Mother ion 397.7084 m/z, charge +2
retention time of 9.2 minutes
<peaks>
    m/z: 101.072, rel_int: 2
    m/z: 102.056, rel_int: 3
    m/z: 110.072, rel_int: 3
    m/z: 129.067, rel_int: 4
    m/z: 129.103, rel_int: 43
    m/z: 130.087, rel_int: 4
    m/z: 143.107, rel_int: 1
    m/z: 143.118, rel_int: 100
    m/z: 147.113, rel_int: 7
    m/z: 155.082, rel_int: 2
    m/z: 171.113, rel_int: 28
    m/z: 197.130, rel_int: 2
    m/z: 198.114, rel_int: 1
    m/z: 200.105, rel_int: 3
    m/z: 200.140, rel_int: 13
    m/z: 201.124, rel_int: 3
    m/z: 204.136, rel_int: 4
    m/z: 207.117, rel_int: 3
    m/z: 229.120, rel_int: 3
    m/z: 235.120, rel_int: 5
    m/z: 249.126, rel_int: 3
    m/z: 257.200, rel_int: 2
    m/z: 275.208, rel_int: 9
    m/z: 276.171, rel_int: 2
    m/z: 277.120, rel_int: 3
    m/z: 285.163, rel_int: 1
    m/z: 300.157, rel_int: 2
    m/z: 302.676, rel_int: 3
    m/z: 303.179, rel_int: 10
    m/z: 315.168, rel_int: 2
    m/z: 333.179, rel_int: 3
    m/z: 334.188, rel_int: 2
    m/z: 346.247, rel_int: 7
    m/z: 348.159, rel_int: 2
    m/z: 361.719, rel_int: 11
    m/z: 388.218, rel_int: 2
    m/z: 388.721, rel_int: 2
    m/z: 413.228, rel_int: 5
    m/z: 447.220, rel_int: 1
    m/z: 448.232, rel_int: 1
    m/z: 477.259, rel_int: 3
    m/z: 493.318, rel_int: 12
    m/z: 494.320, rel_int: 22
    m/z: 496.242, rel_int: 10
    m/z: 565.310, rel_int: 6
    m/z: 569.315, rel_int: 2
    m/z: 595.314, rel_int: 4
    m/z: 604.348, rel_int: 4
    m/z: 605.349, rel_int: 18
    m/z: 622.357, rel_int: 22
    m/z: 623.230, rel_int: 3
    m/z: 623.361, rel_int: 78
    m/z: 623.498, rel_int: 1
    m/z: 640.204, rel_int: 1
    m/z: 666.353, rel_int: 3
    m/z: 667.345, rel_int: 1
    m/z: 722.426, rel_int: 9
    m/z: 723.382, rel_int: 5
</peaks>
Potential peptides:
  AGAVYEGK (fairly high, 90%)
Modifications: none; Chemical formula: C35H55N9O12; Monoisotopic mass: 793.3970 Da; Matched intensity: 18%; Residues whose order the peaks leave open: A1-G2
Identified fragments:
mz,ion
101.072,a2
102.056,imm E
129.067,b2
129.103,y1-H2O
130.087,y1-NH3
147.113,y1
200.105,b3
204.136,y2
315.168,y3-H2O
333.179,y3
496.242,y4
595.314,y5
666.353,y6

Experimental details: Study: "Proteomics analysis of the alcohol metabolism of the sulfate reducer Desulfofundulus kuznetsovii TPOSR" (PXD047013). Taxon: Desulfofundulus sp. TPOSR. Experimental condition: strain: TPOSR (DSM 110707); genome: GCF_011393055.1; material: cells; treatment: lactate (20 mM) as electron donor; time: mid-exponential phase. enzyme=trypsin. Spectra from Orbitrap Exploris 480, fragmentation method HCD.